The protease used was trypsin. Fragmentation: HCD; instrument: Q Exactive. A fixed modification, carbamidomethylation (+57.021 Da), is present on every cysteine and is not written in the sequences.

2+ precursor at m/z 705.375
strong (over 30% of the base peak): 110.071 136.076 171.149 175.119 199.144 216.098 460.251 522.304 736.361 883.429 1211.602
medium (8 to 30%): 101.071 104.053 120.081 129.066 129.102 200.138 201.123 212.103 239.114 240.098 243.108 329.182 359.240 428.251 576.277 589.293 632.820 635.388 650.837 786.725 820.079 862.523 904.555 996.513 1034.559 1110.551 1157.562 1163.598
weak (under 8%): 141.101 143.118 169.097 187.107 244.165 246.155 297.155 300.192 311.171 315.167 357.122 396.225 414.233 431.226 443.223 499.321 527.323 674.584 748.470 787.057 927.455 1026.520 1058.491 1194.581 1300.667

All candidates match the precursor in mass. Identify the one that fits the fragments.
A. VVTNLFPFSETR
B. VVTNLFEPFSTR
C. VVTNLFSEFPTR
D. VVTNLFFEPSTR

VVTNLFFEPSTR, candidate D.

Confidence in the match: firm, 99%
Assignments:
mz,ion
175.119,y1+
460.251,y4+
589.293,y5+
736.361,y6+
883.429,y7+
996.513,y8+
1110.551,y9+
1211.602,y10+
199.144,b2+
300.192,b3+
414.233,b4+
527.323,b5+
443.223,y4-NH3+
1194.581,y10-NH3+
396.225,b4-H2O+
171.149,a2+
499.321,a5+
201.123,internal VT
216.098,internal TN
297.155,internal VTN-H2O
311.171,internal TNL-H2O
315.167,internal VTN
329.182,internal TNL
428.251,internal VTNL
120.081,imm F